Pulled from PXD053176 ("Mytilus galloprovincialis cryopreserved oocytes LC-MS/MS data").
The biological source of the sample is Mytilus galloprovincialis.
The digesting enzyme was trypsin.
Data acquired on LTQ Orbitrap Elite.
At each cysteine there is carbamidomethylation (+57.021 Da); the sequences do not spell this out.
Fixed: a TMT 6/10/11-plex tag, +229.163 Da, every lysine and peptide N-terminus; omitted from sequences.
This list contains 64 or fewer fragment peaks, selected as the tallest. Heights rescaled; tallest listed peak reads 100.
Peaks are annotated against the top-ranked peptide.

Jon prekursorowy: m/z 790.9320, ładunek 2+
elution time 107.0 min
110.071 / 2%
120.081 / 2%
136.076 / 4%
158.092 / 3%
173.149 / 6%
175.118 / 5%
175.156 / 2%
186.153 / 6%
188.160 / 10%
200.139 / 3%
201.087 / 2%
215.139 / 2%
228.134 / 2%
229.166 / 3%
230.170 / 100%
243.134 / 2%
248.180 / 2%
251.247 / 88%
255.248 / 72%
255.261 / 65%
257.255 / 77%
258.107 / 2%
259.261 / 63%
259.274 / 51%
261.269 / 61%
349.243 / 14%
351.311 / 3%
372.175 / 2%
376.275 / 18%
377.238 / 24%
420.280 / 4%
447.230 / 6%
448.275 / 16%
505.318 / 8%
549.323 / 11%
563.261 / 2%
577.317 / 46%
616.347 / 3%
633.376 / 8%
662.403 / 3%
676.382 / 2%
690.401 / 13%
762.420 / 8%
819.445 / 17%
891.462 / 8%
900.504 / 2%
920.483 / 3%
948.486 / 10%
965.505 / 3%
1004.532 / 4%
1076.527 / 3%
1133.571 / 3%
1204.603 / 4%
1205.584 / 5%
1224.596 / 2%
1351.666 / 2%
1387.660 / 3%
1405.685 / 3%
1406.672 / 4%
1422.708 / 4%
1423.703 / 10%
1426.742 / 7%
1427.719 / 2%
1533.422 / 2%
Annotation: y1 (376.28), y2 (505.32), y3 (633.38), y4 (762.42), y5 (891.46), y6 (1004.53), b1 (377.24), b2 (448.28), b3 (577.32), b4 (690.40), b5 (819.45), b6 (948.49), b8 (1205.58), y3-NH3 (616.35), a1 (349.24), a2 (420.28), a3 (549.32), a4 (662.40), internal-EIE (372.18), Imm-F (120.08), tag ion (230.17)
Putative IDs:
- FAEIEEQEK | 99%
Chemical formula: C65[13C]8H115N13[15N]2O23; Monoisotopic mass: 1579.8499 Da; Share of listed intensity explained: 35%; Backbone bonds with an ion: 8 of 8; Measured neutral mass: 1579.849 Da; Cleavage: one end was not made by the enzyme; Residues whose order the peaks leave open: none